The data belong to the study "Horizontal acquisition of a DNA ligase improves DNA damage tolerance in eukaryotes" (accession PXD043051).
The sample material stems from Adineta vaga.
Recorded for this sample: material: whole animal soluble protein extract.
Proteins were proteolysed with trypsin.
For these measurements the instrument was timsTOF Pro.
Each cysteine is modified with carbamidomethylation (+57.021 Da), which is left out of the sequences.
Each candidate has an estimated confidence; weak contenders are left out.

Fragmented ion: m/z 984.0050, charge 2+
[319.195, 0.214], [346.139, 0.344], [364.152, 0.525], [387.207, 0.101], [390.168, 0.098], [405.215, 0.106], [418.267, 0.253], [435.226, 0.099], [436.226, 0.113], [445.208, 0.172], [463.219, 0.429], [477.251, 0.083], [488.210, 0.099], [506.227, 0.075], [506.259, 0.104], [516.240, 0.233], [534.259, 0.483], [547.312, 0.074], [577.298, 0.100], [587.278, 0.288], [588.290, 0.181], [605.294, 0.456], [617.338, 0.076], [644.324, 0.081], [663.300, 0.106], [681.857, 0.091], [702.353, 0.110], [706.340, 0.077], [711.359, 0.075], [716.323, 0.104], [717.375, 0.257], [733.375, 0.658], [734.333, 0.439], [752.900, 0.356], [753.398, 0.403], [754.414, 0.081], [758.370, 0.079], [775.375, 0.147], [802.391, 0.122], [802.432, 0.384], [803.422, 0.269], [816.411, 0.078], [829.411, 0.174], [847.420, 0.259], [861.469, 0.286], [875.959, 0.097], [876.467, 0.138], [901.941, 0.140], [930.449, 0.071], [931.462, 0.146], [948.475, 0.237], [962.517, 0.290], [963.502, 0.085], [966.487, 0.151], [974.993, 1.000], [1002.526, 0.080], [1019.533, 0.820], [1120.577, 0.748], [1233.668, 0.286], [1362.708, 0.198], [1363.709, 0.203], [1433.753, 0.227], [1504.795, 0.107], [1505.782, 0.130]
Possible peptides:
1) ESFVAAEITATKGDEVTAK [very strong]
Modified residues: none; Elemental formula: C85H139N21O32; Monoisotopic mass: 1965.9895 Da; Error: +3.0 ppm; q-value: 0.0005; Order not shown by the fragments: E1-S2, A10-D14, T17-K19
Ion assignments: y3 at 319.195 | b3-H2O at 346.139 | b3 at 364.152 | internal SFVA at 405.215 | y4 at 418.267 | a4 at 435.226 | b4-H2O at 445.208 | b4 at 463.219 | a5 at 506.259 | b5-H2O at 516.240 | b5 at 534.259 | y5 at 547.312 | a6 at 577.298 | b6-H2O at 587.278 | b6 at 605.294 | y12^2 at 617.338 | y6-H2O at 644.324 | y13^2 at 681.857 | a7 at 706.340 | b7-H2O at 716.323 | y14^2 at 717.375 | b7 at 734.333 | y15^2 at 752.900 | y15^2 M+1 at 753.398 | b15^2 at 775.375 | y16^2 at 802.432 | b8-H2O at 829.411 | b8 at 847.420 | y17^2 at 875.959 | y17^2 M+1 at 876.467 | b18-H2O^2 at 901.941 | b9-H2O at 930.449 | y9-NH3 at 931.462 | b9 at 948.475 | prec-H2O^2 at 974.993 | y10-NH3 at 1002.526 | y10 at 1019.533 | y11 at 1120.577 | y12 at 1233.668 | y13 at 1362.708 | y13 M+1 at 1363.709 | y14 at 1433.753 | y15 at 1504.795